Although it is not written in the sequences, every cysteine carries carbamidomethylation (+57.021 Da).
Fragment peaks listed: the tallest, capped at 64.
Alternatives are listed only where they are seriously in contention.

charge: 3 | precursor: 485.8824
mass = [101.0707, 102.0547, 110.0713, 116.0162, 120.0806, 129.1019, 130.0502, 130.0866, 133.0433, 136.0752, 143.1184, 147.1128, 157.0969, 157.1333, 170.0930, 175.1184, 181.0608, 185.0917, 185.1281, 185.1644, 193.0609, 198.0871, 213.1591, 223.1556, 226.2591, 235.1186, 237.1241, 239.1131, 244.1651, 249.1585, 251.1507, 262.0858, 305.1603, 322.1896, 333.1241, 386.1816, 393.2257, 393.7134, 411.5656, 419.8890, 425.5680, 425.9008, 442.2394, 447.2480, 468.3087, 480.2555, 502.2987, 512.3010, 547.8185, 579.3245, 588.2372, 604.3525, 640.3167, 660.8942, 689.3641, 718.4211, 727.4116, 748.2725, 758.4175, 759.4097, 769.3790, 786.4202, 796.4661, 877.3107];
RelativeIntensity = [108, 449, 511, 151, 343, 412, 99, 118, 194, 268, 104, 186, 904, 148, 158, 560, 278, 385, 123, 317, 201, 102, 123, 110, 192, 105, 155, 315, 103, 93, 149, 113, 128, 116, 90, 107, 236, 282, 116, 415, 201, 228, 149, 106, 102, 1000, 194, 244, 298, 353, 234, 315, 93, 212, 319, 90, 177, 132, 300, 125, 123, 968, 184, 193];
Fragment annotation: imm. E at 102.0547, imm. H at 110.0713, imm. F at 120.0806, imm. C(cam) at 133.0433, y_1 at 175.1184, b_2 at 239.1131, y_2-NH3 at 305.1603, y_2 at 322.1896, b_3 at 386.1816, y_3 at 393.2257, y_4 at 480.2555, y_5 at 579.3245, b_5 at 588.2372, b_6 at 748.2725, b_7 at 877.3107
Likeliest peptide: THFSDCEVSAFR (confidence 0.99)
Modified residues: only the fixed ones
Molecular formula: C62H90N18O21S
Error: +0.3 ppm
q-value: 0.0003
Residues whose order the peaks leave open: T1-H2, S4-D5

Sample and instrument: Cleaved with trypsin. Acquisition was done on Orbitrap Exploris 480.